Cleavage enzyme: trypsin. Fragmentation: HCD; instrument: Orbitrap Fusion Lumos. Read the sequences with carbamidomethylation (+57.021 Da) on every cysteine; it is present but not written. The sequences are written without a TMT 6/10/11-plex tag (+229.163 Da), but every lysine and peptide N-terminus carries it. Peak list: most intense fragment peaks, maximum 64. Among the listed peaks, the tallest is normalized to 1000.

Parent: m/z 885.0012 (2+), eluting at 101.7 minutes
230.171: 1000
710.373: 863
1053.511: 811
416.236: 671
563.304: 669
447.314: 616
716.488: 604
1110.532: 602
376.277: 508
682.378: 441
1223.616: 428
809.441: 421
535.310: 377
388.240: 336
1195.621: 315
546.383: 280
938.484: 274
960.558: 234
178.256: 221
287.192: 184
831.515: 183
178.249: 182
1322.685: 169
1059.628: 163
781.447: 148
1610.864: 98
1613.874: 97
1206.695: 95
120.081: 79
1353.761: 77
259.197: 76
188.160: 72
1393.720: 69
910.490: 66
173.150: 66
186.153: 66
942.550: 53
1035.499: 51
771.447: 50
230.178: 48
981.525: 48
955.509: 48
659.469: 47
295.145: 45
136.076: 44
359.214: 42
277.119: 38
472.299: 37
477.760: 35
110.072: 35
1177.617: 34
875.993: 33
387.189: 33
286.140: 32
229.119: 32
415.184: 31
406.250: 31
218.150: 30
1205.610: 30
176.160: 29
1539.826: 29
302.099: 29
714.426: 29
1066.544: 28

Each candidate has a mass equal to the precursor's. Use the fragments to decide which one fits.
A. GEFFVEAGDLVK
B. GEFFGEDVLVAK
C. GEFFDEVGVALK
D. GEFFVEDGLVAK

D. Matches (b and y ions) = 14 for A, 15 for B, 13 for C and 21 for D.

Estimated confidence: 99%
Peaks accounted for: imm F at 120.081, internal VE at 229.119, whole tag at 230.171, a1 at 259.197, internal EF at 277.119, internal DGL at 286.140, b1 at 287.192, internal FF at 295.145, internal EDG at 302.099, y1 at 376.277, a2 at 388.240, internal EDGL at 415.184, b2 at 416.236, y2 at 447.314, a3 at 535.310, y3 at 546.383, b3 at 563.304, y4 at 659.469, a4 at 682.378, b4 at 710.373, y5 at 716.488, a5 at 781.447, b5 at 809.441, y6 at 831.515, prec-H2O^2 at 875.993, a6 at 910.490, b6 at 938.484, y7-H2O at 942.550, y7 at 960.558, b7-H2O at 1035.499, b7 at 1053.511, y8 at 1059.628, b8 at 1110.532, a9 at 1195.621, b9-H2O at 1205.610, y9 at 1206.695, b9 at 1223.616, b10 at 1322.685, y10 at 1353.761, b11 at 1393.720